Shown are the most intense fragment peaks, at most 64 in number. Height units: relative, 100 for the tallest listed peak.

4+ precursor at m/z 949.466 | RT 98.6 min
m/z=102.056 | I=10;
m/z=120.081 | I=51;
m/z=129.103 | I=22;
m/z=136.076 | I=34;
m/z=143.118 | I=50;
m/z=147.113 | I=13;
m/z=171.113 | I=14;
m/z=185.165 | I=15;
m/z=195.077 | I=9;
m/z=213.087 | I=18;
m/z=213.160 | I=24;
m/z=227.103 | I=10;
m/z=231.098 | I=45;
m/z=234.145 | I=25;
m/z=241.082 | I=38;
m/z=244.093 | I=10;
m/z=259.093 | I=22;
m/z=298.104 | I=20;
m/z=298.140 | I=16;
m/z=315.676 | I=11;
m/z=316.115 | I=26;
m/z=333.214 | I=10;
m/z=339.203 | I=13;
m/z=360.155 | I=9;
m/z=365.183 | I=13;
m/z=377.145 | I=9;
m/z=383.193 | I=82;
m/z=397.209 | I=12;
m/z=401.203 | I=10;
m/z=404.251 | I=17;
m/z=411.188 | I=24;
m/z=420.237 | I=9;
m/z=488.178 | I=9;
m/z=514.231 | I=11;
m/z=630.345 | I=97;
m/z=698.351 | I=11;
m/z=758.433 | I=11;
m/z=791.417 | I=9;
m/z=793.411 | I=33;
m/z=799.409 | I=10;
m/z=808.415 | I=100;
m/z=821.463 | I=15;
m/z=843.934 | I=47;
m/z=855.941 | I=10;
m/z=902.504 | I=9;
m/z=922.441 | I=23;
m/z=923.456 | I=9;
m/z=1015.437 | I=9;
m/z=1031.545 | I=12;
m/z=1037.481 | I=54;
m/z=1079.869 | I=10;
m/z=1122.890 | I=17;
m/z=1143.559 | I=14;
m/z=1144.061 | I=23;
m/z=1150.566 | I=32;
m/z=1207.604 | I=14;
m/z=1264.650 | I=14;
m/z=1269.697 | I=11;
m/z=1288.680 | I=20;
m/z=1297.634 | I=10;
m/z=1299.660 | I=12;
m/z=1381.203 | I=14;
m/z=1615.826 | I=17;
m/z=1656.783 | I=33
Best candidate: EEGIENFDVYAIKPGHPLQPDFFLDEYPEAVSK via the M+1 peak
Confidence: 90%
PTMs: none
Elemental formula: C176H253N39O55
Protein match: Hydroxysteroid dehydrogenase-like protein 2 (HSDL2, Q6YN16)
Protein positions: 251-283
Taxon: Homo sapiens
Neutral mass: 3793.835 Da (M+1 peak)
Peak labels: a1 102.056, F immonium 120.081, y1-18 129.103, Y immonium 136.076, internal GI-28 143.118, y1 147.113, internal GI 171.113, internal PD 213.087, internal PE 227.103, a2 231.098, y2 234.145, b2-18 241.082, internal EN 244.093, b2 259.093, b3-18 298.104, internal PEA 298.140, y6^2 315.676, b3 316.115, y3 333.214, internal PLQ 339.203, internal PDF 360.155, internal NFD 377.145, y7^2 397.209, y4 404.251, b4-18 411.188, internal KPGH 420.237, y6 630.345, internal PLQPDF 698.351, y7 793.411, b9-18 1015.437, y9 1037.481, y20^2 1143.559, y20^2 M+1 1144.061, y10 1150.566, y21^2 1207.604, y11 1297.634, y23^2 1299.660, y24^2 1381.203, y14 1656.783
Looks chimeric with: LVAPTEGSLEWDILEVK, charge 2, m/z 950.01; its peaks: b2 213.160, y7 902.504, y8 1031.545, y11 1288.680, y14 1615.826

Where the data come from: Origin (species): Homo sapiens. Recorded for this sample: material: bladder tissue; method: LC-MS/MS, Q Exactive HF. The digestion used trypsin. Tandem mass spectra were obtained by HCD.